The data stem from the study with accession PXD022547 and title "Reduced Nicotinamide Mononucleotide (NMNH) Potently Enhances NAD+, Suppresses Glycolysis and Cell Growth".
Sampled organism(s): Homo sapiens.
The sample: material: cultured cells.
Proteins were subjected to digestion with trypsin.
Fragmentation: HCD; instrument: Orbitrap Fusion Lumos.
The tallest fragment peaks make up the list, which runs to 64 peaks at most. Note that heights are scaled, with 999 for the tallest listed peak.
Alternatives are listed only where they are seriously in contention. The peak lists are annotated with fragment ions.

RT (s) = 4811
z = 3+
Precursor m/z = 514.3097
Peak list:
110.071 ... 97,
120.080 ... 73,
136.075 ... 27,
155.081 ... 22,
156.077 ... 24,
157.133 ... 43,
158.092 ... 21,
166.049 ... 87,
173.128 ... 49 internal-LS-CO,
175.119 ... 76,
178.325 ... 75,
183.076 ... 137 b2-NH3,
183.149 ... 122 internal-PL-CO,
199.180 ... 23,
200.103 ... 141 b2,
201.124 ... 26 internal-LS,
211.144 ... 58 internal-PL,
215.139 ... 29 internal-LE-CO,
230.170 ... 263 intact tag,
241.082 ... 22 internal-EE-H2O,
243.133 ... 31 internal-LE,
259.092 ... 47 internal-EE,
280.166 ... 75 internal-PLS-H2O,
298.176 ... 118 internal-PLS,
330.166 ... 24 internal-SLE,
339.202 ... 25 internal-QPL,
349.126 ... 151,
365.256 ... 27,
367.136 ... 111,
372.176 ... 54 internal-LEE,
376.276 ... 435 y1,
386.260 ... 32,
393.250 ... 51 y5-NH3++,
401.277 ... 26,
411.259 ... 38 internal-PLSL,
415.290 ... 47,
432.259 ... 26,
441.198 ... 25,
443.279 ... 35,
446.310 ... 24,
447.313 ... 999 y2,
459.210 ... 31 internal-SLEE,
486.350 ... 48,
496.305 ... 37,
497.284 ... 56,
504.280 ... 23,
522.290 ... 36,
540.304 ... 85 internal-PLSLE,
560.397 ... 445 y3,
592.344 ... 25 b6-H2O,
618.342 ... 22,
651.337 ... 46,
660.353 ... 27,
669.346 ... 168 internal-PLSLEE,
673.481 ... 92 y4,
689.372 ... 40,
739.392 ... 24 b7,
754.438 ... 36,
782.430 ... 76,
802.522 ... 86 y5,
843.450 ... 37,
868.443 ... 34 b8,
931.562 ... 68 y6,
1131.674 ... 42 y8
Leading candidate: AQPLSLEELLAK[+229.1629], confident
Modifications: a TMT 6/10/11-plex tag on K12
Elemental formula: C67[13C]4H122N15[15N]O21
Mass error: -0.1 ppm
Backbone bonds with an ion: 8 of 11
Source protein: Probable ATP-dependent RNA helicase DDX23 (DDX23, Q9BUQ8)